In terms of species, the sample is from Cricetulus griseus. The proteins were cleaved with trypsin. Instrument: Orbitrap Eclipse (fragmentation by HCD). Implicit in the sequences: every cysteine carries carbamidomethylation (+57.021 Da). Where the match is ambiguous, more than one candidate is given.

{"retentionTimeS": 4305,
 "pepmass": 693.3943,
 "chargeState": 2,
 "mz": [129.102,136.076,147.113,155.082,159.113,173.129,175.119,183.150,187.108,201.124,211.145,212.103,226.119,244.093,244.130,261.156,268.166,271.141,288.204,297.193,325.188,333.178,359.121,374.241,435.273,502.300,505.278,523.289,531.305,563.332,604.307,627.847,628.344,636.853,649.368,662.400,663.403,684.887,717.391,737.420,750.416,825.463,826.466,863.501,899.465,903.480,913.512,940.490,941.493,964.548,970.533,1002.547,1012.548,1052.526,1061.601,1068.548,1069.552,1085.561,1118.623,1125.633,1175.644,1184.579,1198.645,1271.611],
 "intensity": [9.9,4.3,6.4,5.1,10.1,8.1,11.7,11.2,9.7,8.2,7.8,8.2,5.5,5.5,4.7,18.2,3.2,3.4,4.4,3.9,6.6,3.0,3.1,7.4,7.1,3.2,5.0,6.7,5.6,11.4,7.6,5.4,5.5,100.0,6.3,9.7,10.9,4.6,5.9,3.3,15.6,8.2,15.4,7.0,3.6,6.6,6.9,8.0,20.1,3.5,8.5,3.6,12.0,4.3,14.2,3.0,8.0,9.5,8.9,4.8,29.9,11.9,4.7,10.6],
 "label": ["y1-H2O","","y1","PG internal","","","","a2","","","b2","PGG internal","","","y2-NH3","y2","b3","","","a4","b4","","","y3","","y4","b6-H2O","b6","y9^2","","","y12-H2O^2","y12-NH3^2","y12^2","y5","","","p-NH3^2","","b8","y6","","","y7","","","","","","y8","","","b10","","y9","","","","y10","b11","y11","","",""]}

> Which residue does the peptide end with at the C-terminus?
K, that is, lysine.

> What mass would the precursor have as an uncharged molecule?
1384.774 Da, the result of (m/z minus 1.00728) times 2.

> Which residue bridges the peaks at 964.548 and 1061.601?
The gap equals 97.053 and corresponds to proline (P), which has a residue mass of 97.053.

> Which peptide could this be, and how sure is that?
{"LPGGPTLTFQINK": 0.99}
Another precursor seems to contribute: LSDQDYVQFIR [z=2] - y1 175.119, b2 201.124, y2 288.204, y3 435.273, y4 563.332, y5 662.400, y6 825.463, y7 940.490, y8 1068.548